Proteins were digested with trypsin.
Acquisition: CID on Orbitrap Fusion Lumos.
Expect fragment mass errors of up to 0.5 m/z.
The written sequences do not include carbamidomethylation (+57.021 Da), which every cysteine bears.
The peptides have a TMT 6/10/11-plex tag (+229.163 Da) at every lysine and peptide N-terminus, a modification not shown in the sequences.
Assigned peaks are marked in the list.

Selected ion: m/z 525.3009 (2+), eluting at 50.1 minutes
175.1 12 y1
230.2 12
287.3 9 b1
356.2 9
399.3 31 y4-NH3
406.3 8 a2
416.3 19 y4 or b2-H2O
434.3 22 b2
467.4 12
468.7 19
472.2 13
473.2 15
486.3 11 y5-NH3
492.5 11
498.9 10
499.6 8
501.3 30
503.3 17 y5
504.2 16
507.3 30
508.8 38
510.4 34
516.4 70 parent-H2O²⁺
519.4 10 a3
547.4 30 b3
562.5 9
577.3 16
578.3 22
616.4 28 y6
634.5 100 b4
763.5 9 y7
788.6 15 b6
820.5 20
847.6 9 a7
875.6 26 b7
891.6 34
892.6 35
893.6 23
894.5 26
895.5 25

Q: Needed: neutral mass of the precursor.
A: It is 1048.587 Da, since (m/z − 1.00728) × 2 gives that value.

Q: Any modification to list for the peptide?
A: No modification to report.

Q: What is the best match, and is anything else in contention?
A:
* GFLSPGSR (confident)

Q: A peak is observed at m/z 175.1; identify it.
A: That peak, m/z 175.1, is y1: the last residue (R), charge 1+.